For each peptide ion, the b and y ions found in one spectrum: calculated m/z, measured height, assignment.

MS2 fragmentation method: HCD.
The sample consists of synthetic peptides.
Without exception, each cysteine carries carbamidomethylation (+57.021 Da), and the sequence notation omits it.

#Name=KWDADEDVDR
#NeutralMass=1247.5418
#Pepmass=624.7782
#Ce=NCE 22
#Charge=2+
ProductMz	norm. int. [%]	Ion
175.119	17	y(1)
616.273	100	b(5)
934.375	50	y(8)
1120.454	67	y(9)
END

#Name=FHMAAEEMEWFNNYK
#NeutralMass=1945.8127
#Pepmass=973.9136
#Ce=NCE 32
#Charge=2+
ProductMz	norm. int. [%]	Ion
147.113	4	y(1)
285.135	100	b(2)
310.176	6	y(2)
416.175	47	b(3)
424.219	7	y(3)
487.212	10	b(4)
538.262	14	y(4)
558.249	8	b(5)
685.330	13	y(5)
687.292	6	b(6)
816.334	5	b(7)
871.410	12	y(6)
900.379	4	y(14)^2
900.861	6	b(14)^2
947.375	4	b(8)
1000.452	4	y(7)
1076.418	6	b(9)
1131.493	5	y(8)
1260.535	4	y(9)
1262.497	5	b(10)
1389.578	6	y(10)
1460.615	10	y(11)
1531.652	11	y(12)
1662.693	15	y(13)
END

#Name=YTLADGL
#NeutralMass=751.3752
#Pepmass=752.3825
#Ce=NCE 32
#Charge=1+
ProductMz	norm. int. [%]	Ion
132.102	9	y(1)
189.123	42	y(2)
265.118	100	b(2)
304.150	31	y(3)
375.187	20	y(4)
378.202	29	b(3)
449.239	20	b(4)
488.271	31	y(5)
564.266	13	b(5)
621.288	9	b(6)
END

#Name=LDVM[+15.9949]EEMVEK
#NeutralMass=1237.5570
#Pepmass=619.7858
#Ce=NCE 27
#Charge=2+
ProductMz	norm. int. [%]	Ion
147.113	14	y(1)
229.118	61	b(2)
276.155	19	y(2)
328.187	30	b(3)
375.224	12	y(3)
456.196	17	y(7)^2
475.222	11	b(4)
505.730	99	y(8)^2
563.244	7	y(9)^2
604.265	5	b(5)
635.307	16	y(5)
733.307	4	b(6)
764.349	49	y(6)
864.348	8	b(7)
911.385	100	y(7)
963.416	4	b(8)
1010.453	55	y(8)
1092.459	3	b(9)
1125.480	47	y(9)
END

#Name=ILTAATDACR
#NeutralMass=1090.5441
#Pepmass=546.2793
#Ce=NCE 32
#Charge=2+
ProductMz	norm. int. [%]	Ion
175.119	4	y(1)
227.175	34	b(2)
328.223	8	b(3)
335.150	2	y(2)
406.187	21	y(3)
433.195	3	y(8)^2
521.214	11	y(4)
622.261	31	y(5)
693.298	46	y(6)
764.336	35	y(7)
865.383	100	y(8)
978.467	10	y(9)
END

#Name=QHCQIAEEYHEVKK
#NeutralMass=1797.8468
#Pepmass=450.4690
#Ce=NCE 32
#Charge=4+
ProductMz	norm. int. [%]	Ion
147.113	58	y(1)
213.581	10	b(3)^2
266.125	25	b(2)
275.208	24	y(2)
277.611	12	b(4)^2
320.692	10	y(5)^2
334.153	2	b(5)^2
374.276	19	y(3)
402.224	18	y(6)^2
426.155	60	b(3)
466.745	21	y(7)^2
503.319	24	y(4)
531.267	36	y(8)^2
554.214	55	b(4)
566.785	100	y(9)^2
623.327	6	y(10)^2
640.378	30	y(5)
667.298	6	b(5)
803.441	25	y(6)
932.484	21	y(7)
1061.526	7	y(8)
1132.563	4	y(9)
END

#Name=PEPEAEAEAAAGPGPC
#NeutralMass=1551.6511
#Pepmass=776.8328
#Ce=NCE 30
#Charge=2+
ProductMz	norm. int. [%]	Ion
179.048	28	y(1)
227.103	15	b(2)
276.101	100	y(2)
324.155	3	b(3)
333.123	20	y(3)
430.175	97	y(4)
453.198	10	b(4)
487.197	70	y(5)
524.235	9	b(5)
558.234	20	y(6)
629.271	10	y(7)
653.278	14	b(6)
700.308	7	y(8)
724.315	13	b(7)
853.357	13	b(8)
900.388	3	y(10)
924.395	15	b(9)
995.432	15	b(10)
1066.469	11	b(11)
1123.490	9	b(12)
1277.564	5	b(14)
END

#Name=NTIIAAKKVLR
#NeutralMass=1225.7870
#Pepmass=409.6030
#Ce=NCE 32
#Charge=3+
ProductMz	norm. int. [%]	Ion
175.119	78	y(1)
216.098	16	b(2)
258.187	7	y(4)^2
288.203	17	y(2)
322.234	13	y(5)^2
329.182	3	b(3)
357.753	22	y(6)^2
387.271	39	y(3)
393.271	96	y(7)^2
449.813	100	y(8)^2
470.303	5	b(9)^2
506.355	30	y(9)^2
515.366	65	y(4)
556.879	8	y(10)^2
643.461	25	y(5)
714.498	45	y(6)
785.536	71	y(7)
898.620	18	y(8)
END

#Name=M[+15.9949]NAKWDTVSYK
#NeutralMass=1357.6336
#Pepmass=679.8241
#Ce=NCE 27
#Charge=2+
ProductMz	norm. int. [%]	Ion
147.113	36	y(1)
262.086	55	b(2)
310.176	36	y(2)
333.123	45	b(3)
397.208	55	y(3)
549.285	9	y(9)^2
597.324	36	y(5)
606.306	9	y(10)^2
647.297	9	b(5)
712.351	36	y(6)
762.324	27	b(6)
898.430	100	y(7)
962.440	18	b(8)
1026.526	45	y(8)
1049.472	18	b(9)
1097.563	27	y(9)
END

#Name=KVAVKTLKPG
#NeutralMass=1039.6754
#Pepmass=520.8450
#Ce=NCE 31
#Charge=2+
ProductMz	norm. int. [%]	Ion
173.092	100	y(2)
228.171	8	b(2)
299.208	4	b(3)
301.187	5	y(3)
398.276	8	b(4)
407.263	7	y(8)^2
434.803	16	b(8)^2
456.797	12	y(9)^2
483.329	6	b(9)^2
515.319	6	y(5)
526.371	7	b(5)
627.419	5	b(6)
643.414	11	y(6)
740.503	24	b(7)
742.482	4	y(7)
813.519	27	y(8)
868.598	38	b(8)
912.588	6	y(9)
END

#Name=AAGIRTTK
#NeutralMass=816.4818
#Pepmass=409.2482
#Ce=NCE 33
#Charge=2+
ProductMz	norm. int. [%]	Ion
143.081	23	b(2)
147.113	17	y(1)
200.103	4	b(3)
248.160	3	y(2)
309.700	2	y(5)^2
338.211	13	y(6)^2
349.208	3	y(3)
373.730	37	y(7)^2
469.288	4	b(5)
505.309	11	y(4)
570.336	2	b(6)
671.383	6	b(7)
675.415	100	y(6)
746.452	36	y(7)
END

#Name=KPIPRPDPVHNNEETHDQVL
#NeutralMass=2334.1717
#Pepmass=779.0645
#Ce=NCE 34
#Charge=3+
ProductMz	norm. int. [%]	Ion
132.102	12	y(1)
226.155	14	b(2)
231.170	10	y(2)
339.239	32	b(3)
359.229	3	y(3)
402.740	48	b(7)^2
451.266	6	b(8)^2
474.256	1	y(4)
500.801	12	b(9)^2
569.330	22	b(10)^2
592.393	6	b(5)
611.315	7	y(5)
626.352	12	b(11)^2
668.300	6	y(11)^2
683.373	8	b(12)^2
712.362	5	y(6)
747.894	9	b(13)^2
766.360	3	y(13)^2
804.473	100	b(7)
812.416	17	b(14)^2
862.939	14	b(15)^2
901.525	2	b(8)
931.469	6	b(16)^2
970.448	2	y(8)
988.982	31	b(17)^2
998.977	5	y(17)^2
1000.594	25	b(9)
1053.012	4	b(18)^2
1084.491	2	y(9)
1104.046	5	y(19)^2
1137.653	3	b(10)
1198.533	3	y(10)
1335.592	2	y(11)
END

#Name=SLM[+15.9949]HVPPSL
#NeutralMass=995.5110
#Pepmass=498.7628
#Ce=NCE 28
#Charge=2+
ProductMz	norm. int. [%]	Ion
110.071	13	immonium H
132.102	43	y(1)
201.123	17	b(2)
219.134	9	y(2)
292.647	5	b(5)^2
316.187	34	y(3)
341.173	31	b(6)^2
389.699	16	b(7)^2
413.239	72	y(4)
433.215	27	b(8)^2
485.218	25	b(4)
584.286	100	b(5)
681.339	36	b(6)
778.392	7	b(7)
796.402	14	y(7)
865.424	19	b(8)
END